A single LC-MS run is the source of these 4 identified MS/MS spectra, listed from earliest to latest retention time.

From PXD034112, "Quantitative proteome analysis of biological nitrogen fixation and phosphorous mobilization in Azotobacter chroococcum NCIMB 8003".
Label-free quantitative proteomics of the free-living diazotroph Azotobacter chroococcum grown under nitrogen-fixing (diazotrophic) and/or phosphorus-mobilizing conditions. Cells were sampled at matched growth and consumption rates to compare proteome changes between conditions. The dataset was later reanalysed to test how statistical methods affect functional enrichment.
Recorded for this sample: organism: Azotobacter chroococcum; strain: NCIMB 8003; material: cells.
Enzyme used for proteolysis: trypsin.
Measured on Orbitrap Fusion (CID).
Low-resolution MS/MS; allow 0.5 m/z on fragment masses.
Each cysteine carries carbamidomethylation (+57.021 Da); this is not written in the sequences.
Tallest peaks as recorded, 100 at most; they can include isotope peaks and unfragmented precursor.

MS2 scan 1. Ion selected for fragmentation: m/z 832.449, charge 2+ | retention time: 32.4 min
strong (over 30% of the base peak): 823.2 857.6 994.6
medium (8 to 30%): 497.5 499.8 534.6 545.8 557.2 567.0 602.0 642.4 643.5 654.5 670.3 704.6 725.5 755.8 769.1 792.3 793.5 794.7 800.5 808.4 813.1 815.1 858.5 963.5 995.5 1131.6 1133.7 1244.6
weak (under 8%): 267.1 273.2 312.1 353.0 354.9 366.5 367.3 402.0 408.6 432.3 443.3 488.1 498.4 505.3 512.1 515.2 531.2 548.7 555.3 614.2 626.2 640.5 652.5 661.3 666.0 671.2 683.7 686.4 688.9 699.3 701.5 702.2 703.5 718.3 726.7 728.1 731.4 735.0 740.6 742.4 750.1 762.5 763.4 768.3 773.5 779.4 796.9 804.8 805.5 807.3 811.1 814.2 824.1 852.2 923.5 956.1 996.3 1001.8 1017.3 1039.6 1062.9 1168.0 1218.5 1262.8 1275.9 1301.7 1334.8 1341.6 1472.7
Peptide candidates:
1. AGGAYLHHGVVAEGGLR, 0.99
PTMs: none | Bond coverage: 8 of 16 | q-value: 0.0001
Peak labels: a6 (505.3), b6-18 (515.2), y5 (531.2), a7 (642.4), b7 (670.3), b7+i (671.2), y7 (701.5), y13^2 (704.6), y8 (800.5), b8 (807.3), prec-18^2 (823.2), y9 (857.6), y9+i (858.5), b10 (963.5), y10 (994.6), y10+i (995.5), y11 (1131.6), b12 (1133.7), y12 or b13-18 (1244.6), b13 (1262.8), b14-18 (1301.7)

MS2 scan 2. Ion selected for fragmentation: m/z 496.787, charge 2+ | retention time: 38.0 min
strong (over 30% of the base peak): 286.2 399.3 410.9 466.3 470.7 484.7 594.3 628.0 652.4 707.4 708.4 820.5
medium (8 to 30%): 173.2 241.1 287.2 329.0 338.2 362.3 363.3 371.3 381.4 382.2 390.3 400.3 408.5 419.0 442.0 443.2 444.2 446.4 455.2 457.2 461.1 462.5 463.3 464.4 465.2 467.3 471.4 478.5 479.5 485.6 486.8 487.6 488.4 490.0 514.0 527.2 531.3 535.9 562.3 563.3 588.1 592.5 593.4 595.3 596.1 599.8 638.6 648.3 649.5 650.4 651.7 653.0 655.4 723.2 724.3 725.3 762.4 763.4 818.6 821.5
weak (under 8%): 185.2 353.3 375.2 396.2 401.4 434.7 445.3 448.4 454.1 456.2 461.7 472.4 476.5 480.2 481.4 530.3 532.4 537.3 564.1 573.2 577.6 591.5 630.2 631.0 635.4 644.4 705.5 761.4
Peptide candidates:
1. TAILQQYR, 0.99
PTMs: none | Bond coverage: 5 of 7 | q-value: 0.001
Peak labels: b2 (173.2), b3 (286.2), y2 (338.2), b4 (399.3), b4+i (400.3), y6^2 (410.9), y3 (466.3), y3+i (467.3), y4 (594.3), y4+i (595.3), b6 (655.4), y5 (707.4), y5+i (708.4), y6 (820.5), y6+i (821.5)

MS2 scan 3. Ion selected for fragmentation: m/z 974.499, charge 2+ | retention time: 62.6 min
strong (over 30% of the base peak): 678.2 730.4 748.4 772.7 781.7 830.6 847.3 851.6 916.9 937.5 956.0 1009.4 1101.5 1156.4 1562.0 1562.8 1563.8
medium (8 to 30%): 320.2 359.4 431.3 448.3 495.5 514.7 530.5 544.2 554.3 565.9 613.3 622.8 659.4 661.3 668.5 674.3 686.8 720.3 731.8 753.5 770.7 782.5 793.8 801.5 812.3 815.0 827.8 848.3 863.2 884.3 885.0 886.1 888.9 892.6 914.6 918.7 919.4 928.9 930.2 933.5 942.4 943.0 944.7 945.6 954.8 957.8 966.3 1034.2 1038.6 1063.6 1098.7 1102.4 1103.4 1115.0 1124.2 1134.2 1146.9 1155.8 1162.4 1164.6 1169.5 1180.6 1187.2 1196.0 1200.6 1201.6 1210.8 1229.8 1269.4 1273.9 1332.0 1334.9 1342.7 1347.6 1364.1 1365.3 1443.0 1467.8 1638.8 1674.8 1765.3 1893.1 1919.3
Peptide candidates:
1. ATDVPTYVENGAADLGVAGK, 0.99
PTMs: none | Bond coverage: 9 of 19 | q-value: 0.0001
Peak labels: y5 (431.3), y6 (544.2), y7 (659.4), a7 (720.3), y8 (730.4), b7 (748.4), y16^2 (781.7), y9 (801.5), y17^2 (830.6), b8 (847.3), b8+i (848.3), y12 (1101.5), y12+i (1102.4), y13 (1200.6), y16 (1562.0), y16+i (1562.8)

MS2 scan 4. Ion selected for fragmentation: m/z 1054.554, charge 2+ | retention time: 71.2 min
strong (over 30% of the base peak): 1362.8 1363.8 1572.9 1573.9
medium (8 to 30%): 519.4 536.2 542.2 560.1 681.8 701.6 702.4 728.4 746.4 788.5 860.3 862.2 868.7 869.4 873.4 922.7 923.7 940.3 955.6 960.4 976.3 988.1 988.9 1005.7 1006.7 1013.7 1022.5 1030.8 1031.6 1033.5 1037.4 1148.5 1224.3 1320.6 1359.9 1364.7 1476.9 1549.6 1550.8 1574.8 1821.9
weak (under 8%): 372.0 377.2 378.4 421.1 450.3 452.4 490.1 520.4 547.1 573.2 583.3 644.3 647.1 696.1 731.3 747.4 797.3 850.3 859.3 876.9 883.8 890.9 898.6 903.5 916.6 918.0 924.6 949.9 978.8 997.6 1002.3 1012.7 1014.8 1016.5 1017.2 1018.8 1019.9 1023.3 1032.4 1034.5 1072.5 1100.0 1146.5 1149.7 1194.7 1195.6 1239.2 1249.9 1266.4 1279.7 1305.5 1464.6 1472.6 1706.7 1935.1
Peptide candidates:
1. LGSDYPLPAYATAGSAGLDLR, 0.99
PTMs: none | Bond coverage: 10 of 20 | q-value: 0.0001
Peak labels: b5 (536.2), y5 (573.2), y6 (644.3), y14^2 (681.8), b7-18 (728.4), y7 (731.3), b7 (746.4), b7+i (747.4), y8 (788.5), y17^2 (868.7), y10 (960.4), y11 (1031.6), b11 (1148.5), y12 (1194.7), b13 (1320.6), y14 (1362.8), b15 (1464.6), y16 (1572.9)